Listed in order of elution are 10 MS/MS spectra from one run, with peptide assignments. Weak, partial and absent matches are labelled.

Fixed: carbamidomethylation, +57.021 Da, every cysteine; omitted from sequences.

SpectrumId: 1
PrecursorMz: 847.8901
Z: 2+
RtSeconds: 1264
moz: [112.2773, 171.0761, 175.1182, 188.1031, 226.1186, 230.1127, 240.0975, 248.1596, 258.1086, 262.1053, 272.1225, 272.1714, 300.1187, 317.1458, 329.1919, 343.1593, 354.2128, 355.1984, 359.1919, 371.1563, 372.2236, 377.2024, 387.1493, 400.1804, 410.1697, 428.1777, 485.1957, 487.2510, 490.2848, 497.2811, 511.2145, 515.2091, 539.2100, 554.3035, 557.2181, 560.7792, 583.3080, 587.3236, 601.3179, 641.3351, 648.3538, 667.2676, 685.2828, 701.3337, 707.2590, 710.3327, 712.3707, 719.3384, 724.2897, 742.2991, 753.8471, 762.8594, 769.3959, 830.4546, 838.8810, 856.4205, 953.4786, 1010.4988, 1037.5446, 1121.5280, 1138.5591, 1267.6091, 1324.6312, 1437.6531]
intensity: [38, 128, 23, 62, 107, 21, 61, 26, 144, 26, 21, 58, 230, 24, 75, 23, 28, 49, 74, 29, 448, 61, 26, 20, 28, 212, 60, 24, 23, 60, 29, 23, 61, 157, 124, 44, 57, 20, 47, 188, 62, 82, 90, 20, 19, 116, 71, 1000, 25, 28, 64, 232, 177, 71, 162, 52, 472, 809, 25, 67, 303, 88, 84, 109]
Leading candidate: GEVGDVGSM[Oxidation]GPHGAPGPR as its M+2 isotope [0.50] or something unlisted [0.50]
Neutral mass: 1693.766 Da (M+2 peak)
Explained peaks: 175.1182 -> y1 +R; 272.1714 -> y2 +P; 329.1919 -> y3 +G; 497.2811 -> y5 +AP; 554.3035 -> y6 +G; 343.1593 -> b4

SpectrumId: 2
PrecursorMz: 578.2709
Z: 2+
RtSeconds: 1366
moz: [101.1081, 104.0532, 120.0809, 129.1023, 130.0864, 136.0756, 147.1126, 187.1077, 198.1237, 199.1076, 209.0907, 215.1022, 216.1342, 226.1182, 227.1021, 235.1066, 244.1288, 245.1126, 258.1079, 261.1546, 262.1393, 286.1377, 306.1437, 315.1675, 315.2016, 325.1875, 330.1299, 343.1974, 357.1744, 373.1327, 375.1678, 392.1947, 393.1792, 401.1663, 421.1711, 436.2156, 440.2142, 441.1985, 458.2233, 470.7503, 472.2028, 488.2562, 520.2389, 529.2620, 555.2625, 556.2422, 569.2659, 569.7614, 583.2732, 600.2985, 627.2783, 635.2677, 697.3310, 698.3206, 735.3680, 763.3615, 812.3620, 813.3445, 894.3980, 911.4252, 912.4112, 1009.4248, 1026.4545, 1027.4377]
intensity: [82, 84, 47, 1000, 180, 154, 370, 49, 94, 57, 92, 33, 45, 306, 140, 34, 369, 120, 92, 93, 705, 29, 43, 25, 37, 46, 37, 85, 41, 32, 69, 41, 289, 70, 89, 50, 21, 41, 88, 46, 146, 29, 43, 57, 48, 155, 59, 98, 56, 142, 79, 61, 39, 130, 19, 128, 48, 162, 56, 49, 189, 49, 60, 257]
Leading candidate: KDVDAAYMN[Deamidated]K [0.99]
Elemental formula: C49H78N12O18S
Cleavages seen: 9 of 9
Neutral mass: 1154.527 Da
Residues the ladder does not order: none
Explained peaks: 147.1126 -> y1 +K; 262.1393 -> y2 +N[Deamidated]; 393.1792 -> y3 +M; 556.2422 -> y4 +Y; 627.2783 -> y5 +A; 698.3206 -> y6 +A; 813.3445 -> y7 +D; 912.4112 -> y8 +V; 1027.4377 -> y9 +D; 244.1288 -> b2 +KD; 343.1974 -> b3 +V; 458.2233 -> b4 +D; 529.2620 -> b5 +A; 600.2985 -> b6 +A; 763.3615 -> b7 +Y; 894.3980 -> b8 +M; 1009.4248 -> b9 +N[Deamidated]; 129.1023 -> y1-H2O; 130.0864 -> y1-NH3; 245.1126 -> y2-NH3; 375.1678 -> y3-H2O; 226.1182 -> b2-H2O; 227.1021 -> b2-NH3; 325.1875 -> b3-H2O; 440.2142 -> b4-H2O; 441.1985 -> b4-NH3; 583.2732 -> b6-NH3; 101.1081 -> a1; 216.1342 -> a2; 315.2016 -> a3; 735.3680 -> a7; 569.2659 -> precursor-H2O++; 569.7614 -> precursor-NH3++; 187.1077 -> DV-CO internal; 215.1022 -> DV internal; 235.1066 -> AY internal; 258.1079 -> DAA internal; 286.1377 -> VDA internal; 306.1437 -> AAY internal; 330.1299 -> DVD internal; 357.1744 -> VDAA internal; 401.1663 -> DVDA internal; 421.1711 -> DAAY internal; 104.0532 -> M immonium; 136.0756 -> Y immonium

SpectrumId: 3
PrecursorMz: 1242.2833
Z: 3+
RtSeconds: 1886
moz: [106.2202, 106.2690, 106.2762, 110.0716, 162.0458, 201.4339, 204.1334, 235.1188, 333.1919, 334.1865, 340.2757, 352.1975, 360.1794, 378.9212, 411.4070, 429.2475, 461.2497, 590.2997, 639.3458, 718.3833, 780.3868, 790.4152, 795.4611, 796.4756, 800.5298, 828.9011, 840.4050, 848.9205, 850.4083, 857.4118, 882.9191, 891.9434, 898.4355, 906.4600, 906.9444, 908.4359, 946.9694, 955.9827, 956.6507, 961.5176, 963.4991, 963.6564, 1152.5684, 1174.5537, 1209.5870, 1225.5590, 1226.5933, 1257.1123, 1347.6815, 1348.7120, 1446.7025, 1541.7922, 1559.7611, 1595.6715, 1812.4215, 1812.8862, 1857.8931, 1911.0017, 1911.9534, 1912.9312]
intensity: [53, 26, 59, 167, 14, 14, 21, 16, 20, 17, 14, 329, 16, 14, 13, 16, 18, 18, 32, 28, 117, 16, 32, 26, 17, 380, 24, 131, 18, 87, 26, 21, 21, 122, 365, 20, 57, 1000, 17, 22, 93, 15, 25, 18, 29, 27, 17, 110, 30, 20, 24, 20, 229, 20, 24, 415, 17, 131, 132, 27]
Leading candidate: unassigned
Neutral mass: 3723.828 Da

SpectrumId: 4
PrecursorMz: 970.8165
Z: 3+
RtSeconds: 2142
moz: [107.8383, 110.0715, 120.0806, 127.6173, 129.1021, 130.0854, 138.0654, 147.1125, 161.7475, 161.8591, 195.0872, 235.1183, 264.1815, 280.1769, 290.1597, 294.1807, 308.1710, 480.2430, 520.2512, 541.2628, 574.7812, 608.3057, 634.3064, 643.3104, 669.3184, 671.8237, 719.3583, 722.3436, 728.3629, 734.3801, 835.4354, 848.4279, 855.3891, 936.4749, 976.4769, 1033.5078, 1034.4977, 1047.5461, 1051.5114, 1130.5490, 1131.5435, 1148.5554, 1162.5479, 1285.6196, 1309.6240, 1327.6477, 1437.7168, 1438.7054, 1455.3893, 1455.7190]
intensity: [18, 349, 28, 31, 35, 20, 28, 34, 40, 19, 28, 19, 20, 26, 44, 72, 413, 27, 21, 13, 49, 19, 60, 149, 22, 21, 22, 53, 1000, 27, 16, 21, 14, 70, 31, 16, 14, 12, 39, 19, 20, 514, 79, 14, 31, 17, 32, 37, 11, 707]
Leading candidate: unassigned
Neutral mass: 2909.428 Da

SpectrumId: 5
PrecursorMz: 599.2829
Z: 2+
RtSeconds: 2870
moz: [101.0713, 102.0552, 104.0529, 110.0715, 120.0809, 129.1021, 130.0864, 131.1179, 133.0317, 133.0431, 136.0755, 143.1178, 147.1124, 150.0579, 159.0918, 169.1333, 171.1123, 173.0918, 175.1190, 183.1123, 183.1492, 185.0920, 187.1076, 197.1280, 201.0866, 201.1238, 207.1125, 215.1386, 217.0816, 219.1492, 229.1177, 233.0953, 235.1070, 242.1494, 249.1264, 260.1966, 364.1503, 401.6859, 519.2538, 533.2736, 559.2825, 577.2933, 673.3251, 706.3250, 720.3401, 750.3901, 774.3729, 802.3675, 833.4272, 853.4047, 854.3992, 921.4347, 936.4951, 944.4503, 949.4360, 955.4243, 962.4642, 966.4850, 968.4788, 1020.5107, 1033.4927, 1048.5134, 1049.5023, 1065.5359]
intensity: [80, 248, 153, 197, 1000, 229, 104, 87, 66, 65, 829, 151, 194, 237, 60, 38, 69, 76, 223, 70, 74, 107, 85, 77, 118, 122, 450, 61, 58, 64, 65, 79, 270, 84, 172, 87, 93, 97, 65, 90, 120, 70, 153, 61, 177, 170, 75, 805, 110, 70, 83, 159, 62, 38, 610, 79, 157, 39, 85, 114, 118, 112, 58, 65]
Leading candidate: RTTAENEFVM [0.99]
Elemental formula: C50H80N14O18S
Cleavages seen: 5 of 9
Neutral mass: 1196.551 Da
Residues the ladder does not order: R1-E5
Explained peaks: 150.0579 -> y1 +M; 249.1264 -> y2 +V; 559.2825 -> b5; 673.3251 -> b6 +N; 802.3675 -> b7 +E; 401.6859 -> b7++; 949.4360 -> b8 +F; 1048.5134 -> b9 +V; 774.3729 -> a7; 921.4347 -> a8; 1020.5107 -> a9; 102.0552 -> E immonium; 104.0529 -> M immonium; 120.0809 -> F immonium

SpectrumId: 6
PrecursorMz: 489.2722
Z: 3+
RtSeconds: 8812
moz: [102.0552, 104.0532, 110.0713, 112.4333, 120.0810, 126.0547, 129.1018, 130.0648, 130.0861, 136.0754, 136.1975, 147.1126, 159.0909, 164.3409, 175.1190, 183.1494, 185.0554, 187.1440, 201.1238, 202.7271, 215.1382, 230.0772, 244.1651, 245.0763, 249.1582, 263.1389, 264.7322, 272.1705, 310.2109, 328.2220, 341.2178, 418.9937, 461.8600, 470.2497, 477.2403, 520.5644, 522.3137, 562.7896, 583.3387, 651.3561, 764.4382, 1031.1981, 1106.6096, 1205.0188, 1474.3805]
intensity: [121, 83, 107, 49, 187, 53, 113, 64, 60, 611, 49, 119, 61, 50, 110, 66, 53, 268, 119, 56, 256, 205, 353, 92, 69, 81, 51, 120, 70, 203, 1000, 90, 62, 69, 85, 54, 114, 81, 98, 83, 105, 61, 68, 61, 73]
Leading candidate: TLIYYLDEIPPK as its M+1 isotope [0.99]
Elemental formula: C71H109N13O20
Cleavages seen: 6 of 11
Neutral mass: 1464.795 Da (M+1 peak)
Residues the ladder does not order: T1-L2, Y4-D7, E8-I9
Explained peaks: 147.1126 -> y1 +K; 244.1651 -> y2 +P; 341.2178 -> y3 +P; 583.3387 -> y5 +EI; 215.1382 -> b2 +TL; 328.2220 -> b3 +I; 129.1018 -> y1-H2O; 130.0861 -> y1-NH3; 310.2109 -> b3-H2O; 187.1440 -> a2; 245.0763 -> DE internal; 102.0552 -> E immonium; 136.0754 -> Y immonium

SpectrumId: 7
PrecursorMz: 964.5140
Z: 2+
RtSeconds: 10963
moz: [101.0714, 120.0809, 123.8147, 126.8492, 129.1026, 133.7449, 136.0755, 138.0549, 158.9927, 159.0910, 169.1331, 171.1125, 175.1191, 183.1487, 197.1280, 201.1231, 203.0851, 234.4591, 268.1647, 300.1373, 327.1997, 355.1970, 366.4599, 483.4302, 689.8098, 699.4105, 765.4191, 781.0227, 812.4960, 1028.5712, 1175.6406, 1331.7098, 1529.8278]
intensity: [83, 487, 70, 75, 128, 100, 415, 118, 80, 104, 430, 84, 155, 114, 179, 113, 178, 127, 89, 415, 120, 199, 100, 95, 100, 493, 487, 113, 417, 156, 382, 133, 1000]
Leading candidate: MAPVPTGVFTDIPISNIR [0.99]
Elemental formula: C87H142N22O25S
Cleavages seen: 8 of 17
Neutral mass: 1927.013 Da
Residues the ladder does not order: M1-A2, P5-V8, T10-D11, P13-I17
Explained peaks: 175.1191 -> y1 +R; 699.4105 -> y6; 812.4960 -> y7 +I; 1028.5712 -> y9 +TD; 1175.6406 -> y10 +F; 1529.8278 -> y14; 765.4191 -> y14++; 203.0851 -> b2 +MA; 300.1373 -> b3 +P; 169.1331 -> PV-CO internal; 197.1280 -> PV internal; 201.1231 -> IS internal; 268.1647 -> APV internal; 355.1970 -> VPTG internal; 120.0809 -> F immonium

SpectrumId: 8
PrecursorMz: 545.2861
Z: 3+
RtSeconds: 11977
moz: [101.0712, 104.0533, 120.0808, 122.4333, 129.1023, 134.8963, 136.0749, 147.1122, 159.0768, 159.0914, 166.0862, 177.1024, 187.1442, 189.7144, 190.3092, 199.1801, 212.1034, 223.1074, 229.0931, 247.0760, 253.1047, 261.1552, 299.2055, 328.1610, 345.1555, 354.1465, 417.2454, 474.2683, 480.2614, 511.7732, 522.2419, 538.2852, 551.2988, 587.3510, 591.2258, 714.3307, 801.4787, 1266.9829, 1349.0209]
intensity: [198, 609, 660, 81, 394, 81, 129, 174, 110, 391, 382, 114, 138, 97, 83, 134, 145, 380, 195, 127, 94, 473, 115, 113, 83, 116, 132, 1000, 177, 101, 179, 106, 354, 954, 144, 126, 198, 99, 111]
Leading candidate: MDWGTLQTILGGVNK as its M+1 isotope [0.99]
Elemental formula: C72H117N19O22S
Cleavages seen: 8 of 14
Neutral mass: 1632.836 Da (M+1 peak)
Residues the ladder does not order: M1-D2, W3-T5, L6-Q7, T8-I9, G12-V13
Explained peaks: 147.1122 -> y1 +K; 261.1552 -> y2 +N; 417.2454 -> y4 +GV; 474.2683 -> y5 +G; 587.3510 -> y6 +L; 801.4787 -> y8 +TI; 247.0760 -> b2 +MD; 591.2258 -> b5 +WGT; 129.1023 -> y1-H2O; 159.0768 -> GT internal; 328.1610 -> GGVN internal; 345.1555 -> WGT internal; 101.0712 -> Q immonium; 104.0533 -> M immonium; 159.0914 -> W immonium

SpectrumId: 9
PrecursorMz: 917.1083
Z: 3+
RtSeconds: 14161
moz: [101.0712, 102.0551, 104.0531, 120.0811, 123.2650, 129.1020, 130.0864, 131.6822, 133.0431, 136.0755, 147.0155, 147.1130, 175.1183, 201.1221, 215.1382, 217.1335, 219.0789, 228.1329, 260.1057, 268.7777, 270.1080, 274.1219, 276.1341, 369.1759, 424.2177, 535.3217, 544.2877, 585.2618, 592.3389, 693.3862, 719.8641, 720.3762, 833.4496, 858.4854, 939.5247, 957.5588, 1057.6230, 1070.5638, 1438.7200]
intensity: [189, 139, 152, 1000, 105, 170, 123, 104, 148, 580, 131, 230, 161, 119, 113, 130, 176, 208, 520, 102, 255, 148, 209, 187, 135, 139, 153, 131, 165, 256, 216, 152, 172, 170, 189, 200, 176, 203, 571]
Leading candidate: VCLPDASYEFQPGDVMFVTGFGALK as its M+1 isotope [0.90]
Elemental formula: C126H186N28O37S2
Cleavages seen: 9 of 24
Neutral mass: 2748.303 Da (M+1 peak)
Residues the ladder does not order: V1-C2, L3-D5, A6-Q11, P12-V15, F17-V18, F21-L24
Explained peaks: 147.1130 -> y1 +K; 535.3217 -> y5; 592.3389 -> y6 +G; 693.3862 -> y7 +T; 939.5247 -> y9 +FV; 1070.5638 -> y10 +M; 1438.7200 -> y14; 719.8641 -> y14++; 260.1057 -> b2 +VC; 585.2618 -> b5 +LPD; 129.1020 -> y1-H2O; 130.0864 -> y1-NH3; 201.1221 -> VT internal; 270.1080 -> PGD internal; 274.1219 -> CL internal; 276.1341 -> FQ internal; 369.1759 -> PGDV internal; 101.0712 -> Q immonium; 102.0551 -> E immonium; 104.0531 -> M immonium; 120.0811 -> F immonium; 133.0431 -> C(cam) immonium; 136.0755 -> Y immonium

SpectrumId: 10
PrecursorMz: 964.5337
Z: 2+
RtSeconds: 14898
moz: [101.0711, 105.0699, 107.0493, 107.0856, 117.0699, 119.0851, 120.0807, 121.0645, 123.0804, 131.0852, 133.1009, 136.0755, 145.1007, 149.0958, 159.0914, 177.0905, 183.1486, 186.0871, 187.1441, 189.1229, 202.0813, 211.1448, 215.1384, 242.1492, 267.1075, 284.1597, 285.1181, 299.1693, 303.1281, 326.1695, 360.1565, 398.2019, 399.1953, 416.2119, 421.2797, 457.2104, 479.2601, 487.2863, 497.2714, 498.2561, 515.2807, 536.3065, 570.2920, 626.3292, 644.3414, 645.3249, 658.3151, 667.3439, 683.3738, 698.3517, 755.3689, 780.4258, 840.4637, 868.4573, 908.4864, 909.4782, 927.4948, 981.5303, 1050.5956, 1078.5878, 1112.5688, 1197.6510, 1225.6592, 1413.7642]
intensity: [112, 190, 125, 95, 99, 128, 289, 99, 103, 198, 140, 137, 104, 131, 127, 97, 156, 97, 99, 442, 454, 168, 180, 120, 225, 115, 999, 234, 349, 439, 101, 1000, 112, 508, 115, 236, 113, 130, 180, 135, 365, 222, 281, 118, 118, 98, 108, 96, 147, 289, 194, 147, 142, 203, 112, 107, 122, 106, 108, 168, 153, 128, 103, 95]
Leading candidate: NSTIVFPLPIDMLQGIIG [0.90]
Elemental formula: C89H146N20O25S
Cleavages seen: 7 of 17
Neutral mass: 1927.053 Da
Residues the ladder does not order: N1-S2, F6-D11, M12-L13, Q14-I16, I17-G18
Explained peaks: 189.1229 -> y2 +IG; 487.2863 -> y5 +QGI; 1413.7642 -> y13; 202.0813 -> b2 +NS; 303.1281 -> b3 +T; 416.2119 -> b4 +I; 515.2807 -> b5 +V; 1197.6510 -> b11; 285.1181 -> b3-H2O; 398.2019 -> b4-H2O; 497.2714 -> b5-H2O; 498.2561 -> b5-NH3; 644.3414 -> b6-H2O; 645.3249 -> b6-NH3; 183.1486 -> PL-CO internal; 186.0871 -> QG internal; 187.1441 -> TI-CO internal; 211.1448 -> PL internal; 215.1384 -> TI internal; 242.1492 -> LQ internal; 299.1693 -> LQG internal; 326.1695 -> PID internal; 360.1565 -> IDM internal; 421.2797 -> PLPI internal; 457.2104 -> PIDM internal; 536.3065 -> PLPID internal; 570.2920 -> PIDML internal; 667.3439 -> PLPIDM internal; 698.3517 -> PIDMLQ internal; 101.0711 -> Q immonium; 120.0807 -> F immonium

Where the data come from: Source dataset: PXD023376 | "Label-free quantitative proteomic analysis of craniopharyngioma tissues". organism=Homo sapiens. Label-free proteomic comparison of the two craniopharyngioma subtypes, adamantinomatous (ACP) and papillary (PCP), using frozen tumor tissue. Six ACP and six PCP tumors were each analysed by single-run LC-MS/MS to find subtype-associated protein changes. Recorded for this sample: material: tumor tissue; clinical group: papillary craniopharyngioma. The digesting enzyme was trypsin. Instrument = Q Exactive Plus; fragmentation = HCD.